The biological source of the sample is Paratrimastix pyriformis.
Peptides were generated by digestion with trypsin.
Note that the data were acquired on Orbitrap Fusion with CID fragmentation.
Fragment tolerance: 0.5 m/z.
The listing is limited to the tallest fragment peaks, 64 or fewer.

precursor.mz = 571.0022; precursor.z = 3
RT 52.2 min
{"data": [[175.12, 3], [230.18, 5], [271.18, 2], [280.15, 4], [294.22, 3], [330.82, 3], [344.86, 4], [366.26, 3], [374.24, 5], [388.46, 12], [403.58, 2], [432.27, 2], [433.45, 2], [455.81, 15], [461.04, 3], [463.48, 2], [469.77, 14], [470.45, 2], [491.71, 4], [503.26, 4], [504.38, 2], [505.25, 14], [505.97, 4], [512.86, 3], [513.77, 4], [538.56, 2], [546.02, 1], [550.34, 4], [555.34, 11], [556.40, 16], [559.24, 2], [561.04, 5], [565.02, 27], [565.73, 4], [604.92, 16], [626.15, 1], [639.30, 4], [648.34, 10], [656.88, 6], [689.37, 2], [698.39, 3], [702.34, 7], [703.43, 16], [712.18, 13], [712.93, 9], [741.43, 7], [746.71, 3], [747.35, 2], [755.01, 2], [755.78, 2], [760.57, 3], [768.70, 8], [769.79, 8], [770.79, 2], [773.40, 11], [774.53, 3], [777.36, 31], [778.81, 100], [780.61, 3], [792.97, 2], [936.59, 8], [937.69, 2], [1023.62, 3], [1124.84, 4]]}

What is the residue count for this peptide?
Residue count: 11.

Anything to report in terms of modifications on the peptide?
Yes, list a TMT 6/10/11-plex tag on the N-terminus and a TMT 6/10/11-plex tag on K1.

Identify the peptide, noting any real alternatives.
{"[TMT6plex]-K[TMT6plex]TSYAQASQLR": "firm"}

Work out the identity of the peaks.
175.12 y1; 294.22 b1²⁺; 344.86 b2²⁺; 388.46 b3²⁺; 469.77 b4²⁺; 503.26 y4; 504.38 y4+i; 505.25 b5²⁺; 556.40 y5-H2O; 565.02 prec-H2O³⁺; 604.92 b7²⁺; 648.34 b8²⁺; 702.34 y6; 703.43 b9-H2O²⁺; 712.18 b9²⁺; 768.70 b10²⁺; 773.40 y7; 774.53 y7+i; 936.59 y8; 937.69 y8+i; 1023.62 y9